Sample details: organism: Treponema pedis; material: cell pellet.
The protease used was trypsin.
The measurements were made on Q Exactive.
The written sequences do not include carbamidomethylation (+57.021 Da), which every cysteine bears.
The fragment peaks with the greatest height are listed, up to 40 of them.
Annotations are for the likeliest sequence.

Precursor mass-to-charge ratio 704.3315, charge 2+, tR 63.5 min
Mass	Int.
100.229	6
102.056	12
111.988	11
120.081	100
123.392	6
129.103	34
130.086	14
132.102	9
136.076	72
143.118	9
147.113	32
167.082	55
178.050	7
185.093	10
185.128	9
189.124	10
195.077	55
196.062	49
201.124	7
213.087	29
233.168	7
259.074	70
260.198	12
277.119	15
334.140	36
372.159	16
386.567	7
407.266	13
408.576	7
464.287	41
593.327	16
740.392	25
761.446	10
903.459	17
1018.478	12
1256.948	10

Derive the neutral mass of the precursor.
Multiplying (m/z − 1.00728) by 2 gives a neutral mass of 1406.648 Da.

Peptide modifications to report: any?
Yes. Mods: oxidation on M2.

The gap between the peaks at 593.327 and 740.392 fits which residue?
A residue mass of 147.068, that of phenylalanine (F), matches the observed gap of 147.065.

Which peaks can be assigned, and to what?
a1 = 102.06 | immonium F = 120.08 | y1-H2O = 129.10 | y1-NH3 = 130.09 | immonium Y = 136.08 | y1 = 147.11 | b2-CH4SO = 213.09 | b2-H2O = 259.07 | y2 = 260.20 | FE internal = 277.12 | FEG internal = 334.14 | b3-H2O = 372.16 | y3 = 407.27 | y4 = 464.29 | y5 = 593.33 | y6 = 740.39 | y7 = 903.46 | y8 = 1018.48

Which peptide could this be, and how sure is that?
EM(+15.99)LDYFEGFLK
Posterior probability: 99%

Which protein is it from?
Transcription elongation factor GreA (greA, S5ZYJ4, Treponema pedis), residues 477 to 487.

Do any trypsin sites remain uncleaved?
Count: 0.